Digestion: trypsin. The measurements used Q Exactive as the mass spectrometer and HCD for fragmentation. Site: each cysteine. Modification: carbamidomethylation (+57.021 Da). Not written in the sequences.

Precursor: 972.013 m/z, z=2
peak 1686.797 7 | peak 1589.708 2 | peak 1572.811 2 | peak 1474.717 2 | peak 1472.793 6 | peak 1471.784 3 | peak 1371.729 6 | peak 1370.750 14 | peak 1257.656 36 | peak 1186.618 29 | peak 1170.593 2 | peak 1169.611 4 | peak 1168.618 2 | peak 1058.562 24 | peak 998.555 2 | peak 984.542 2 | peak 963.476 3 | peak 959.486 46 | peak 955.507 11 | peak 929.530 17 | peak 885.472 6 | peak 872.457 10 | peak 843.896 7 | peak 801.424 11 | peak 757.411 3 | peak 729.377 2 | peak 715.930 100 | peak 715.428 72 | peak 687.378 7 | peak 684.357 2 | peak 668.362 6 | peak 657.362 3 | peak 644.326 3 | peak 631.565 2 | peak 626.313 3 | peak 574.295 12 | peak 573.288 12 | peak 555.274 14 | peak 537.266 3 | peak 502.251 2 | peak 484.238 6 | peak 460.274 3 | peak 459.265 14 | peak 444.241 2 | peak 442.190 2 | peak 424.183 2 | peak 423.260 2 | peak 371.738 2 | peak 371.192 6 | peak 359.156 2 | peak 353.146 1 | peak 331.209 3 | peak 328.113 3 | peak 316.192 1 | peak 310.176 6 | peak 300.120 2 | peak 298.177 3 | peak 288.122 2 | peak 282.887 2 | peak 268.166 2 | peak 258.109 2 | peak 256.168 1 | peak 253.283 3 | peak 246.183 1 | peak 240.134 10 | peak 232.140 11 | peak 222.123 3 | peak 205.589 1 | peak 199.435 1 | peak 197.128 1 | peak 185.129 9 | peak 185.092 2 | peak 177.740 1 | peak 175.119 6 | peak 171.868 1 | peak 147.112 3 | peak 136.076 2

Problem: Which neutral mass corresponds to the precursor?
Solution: 1942.011 Da, the result of (m/z minus 1.00728) times 2.

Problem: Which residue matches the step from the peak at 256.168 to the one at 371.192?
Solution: Peak-to-peak difference 115.024; matches aspartate (D), residue mass 115.027.

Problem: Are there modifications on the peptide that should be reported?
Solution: No, none to report.

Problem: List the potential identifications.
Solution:
1) IAADTTLAQVSANIDQVGR [0.99]

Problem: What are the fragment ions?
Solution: 175.12 y1+, 232.14 y2+, 331.21 y3+, 459.27 y4+, 574.30 y5+, 687.38 y6+, 801.42 y7+, 872.46 y8+, 959.49 y9+, 1058.56 y10+, 1186.62 y11+, 1257.66 y12+, 1370.75 y13+, 1471.78 y14+, 185.13 b2+, 256.17 b3+, 371.19 b4+, 573.29 b6+, 757.41 b8+, 885.47 b9+, 984.54 b10+, 1168.62 y11-H2O+, 555.27 b6-H2O+, 668.36 b7-H2O+, 258.11 internal AAD, 359.16 internal AADT, 1472.79 y14+ M+1

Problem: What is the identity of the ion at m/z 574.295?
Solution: The peak at m/z 574.295 is assigned to y5+, which represents the last 5 residues (DQVGR), charge 1+.

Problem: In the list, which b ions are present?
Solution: b2, b3, b4, b6, b8, b9 and b10.